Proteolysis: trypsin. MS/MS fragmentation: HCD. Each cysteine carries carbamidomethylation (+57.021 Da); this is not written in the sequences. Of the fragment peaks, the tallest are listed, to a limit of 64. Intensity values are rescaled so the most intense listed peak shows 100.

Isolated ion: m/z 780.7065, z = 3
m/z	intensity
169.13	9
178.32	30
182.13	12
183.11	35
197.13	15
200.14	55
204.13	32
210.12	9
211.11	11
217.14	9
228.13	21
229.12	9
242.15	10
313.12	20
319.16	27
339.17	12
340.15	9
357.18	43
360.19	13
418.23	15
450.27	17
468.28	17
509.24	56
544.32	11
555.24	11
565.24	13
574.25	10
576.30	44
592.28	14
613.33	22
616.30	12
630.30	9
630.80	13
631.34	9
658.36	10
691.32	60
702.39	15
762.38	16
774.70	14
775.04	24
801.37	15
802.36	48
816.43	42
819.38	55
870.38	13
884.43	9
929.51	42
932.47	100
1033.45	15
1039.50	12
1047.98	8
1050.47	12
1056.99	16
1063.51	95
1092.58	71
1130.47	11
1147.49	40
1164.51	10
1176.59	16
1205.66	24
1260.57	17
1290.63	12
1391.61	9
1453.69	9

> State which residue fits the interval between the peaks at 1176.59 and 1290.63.
The step is 114.04; asparagine (N) has residue mass 114.04 and matches it.

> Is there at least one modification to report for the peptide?
No.

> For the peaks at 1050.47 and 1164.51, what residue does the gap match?
A gap of 114.04 fits asparagine (N), residue mass 114.04.

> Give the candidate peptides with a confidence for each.
QVETDGKEYNIMLQDGTVDGK (prob. 99%)

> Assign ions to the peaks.
932.47: y(9)
1063.51: y(10)
691.32: y(7)
819.38: y(8)
200.14: a(2)
802.36: y(8)-NH3
576.30: y(6)
357.18: b(3)
1147.49: b(10)-NH3
204.13: y(2)
319.16: y(3)
775.04: precursor-NH3^3
228.13: b(2)
1260.57: b(11)-NH3
1056.99: y(19)^2
1176.59: y(11)
1033.45: b(9)-NH3
418.23: y(4)
801.37: y(8)-H2O
774.70: precursor-H2O^3
630.80: b(11)-NH3^2
870.38: b(8)-NH3
339.17: b(3)-H2O
1290.63: y(12)
1050.47: b(9)
555.24: b(5)-H2O
211.11: b(2)-NH3
574.25: b(10)-NH3^2
1164.51: b(10)
242.15: int LQ
210.12: b(2)-H2O
630.30: b(11)-H2O^2
340.15: b(3)-NH3
1453.69: y(13)
1391.61: b(12)-NH3
884.43: y(16)^2
1047.98: y(19)-H2O^2
Likely interfering peptide: VEQIYLNSAGAQLR (2+, m/z 781.42): b(2) 229.12, y(5) 544.32, y(7) 702.39, y(8) 816.43, y(9) 929.51, y(10) 1092.58, y(11) 1205.66